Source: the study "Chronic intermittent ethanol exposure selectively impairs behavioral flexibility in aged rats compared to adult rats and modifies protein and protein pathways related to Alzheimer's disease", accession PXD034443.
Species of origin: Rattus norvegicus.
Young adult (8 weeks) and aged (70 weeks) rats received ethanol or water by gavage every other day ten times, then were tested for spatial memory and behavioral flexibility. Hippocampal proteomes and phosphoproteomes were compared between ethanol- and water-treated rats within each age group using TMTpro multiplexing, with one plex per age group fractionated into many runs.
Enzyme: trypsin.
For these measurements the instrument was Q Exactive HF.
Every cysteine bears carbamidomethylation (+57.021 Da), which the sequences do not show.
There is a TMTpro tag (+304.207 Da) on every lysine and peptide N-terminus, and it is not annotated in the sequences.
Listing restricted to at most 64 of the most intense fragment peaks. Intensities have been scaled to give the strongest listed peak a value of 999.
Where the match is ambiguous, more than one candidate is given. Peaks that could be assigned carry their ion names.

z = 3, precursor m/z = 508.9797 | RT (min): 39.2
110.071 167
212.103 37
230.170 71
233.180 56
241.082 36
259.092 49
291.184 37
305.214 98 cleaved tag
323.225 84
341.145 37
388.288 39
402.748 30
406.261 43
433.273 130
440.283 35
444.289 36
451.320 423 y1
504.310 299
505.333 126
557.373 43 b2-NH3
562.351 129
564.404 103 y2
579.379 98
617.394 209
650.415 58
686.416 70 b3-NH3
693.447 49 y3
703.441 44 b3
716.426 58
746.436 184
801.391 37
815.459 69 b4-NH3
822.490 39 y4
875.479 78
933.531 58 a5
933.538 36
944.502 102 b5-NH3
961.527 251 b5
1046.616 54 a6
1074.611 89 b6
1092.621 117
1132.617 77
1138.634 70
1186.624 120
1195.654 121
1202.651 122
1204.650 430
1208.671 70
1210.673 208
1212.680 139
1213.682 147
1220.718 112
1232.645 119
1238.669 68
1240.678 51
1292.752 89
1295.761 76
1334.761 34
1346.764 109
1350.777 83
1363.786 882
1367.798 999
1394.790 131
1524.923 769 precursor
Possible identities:
1) RLEEEIK	99%
Mods: only the fixed ones
Monoisotopic mass: 1523.9168 Da
Mass error: +0.3 ppm
Explained intensity: 26%
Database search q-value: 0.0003
Protein's organism: Rattus norvegicus
Looks chimeric with: QALEEAQK [z=3] - b2 504.31, y2 579.38, b3 617.39, y3 650.42, b4 746.44, b5 875.48, y7 1092.62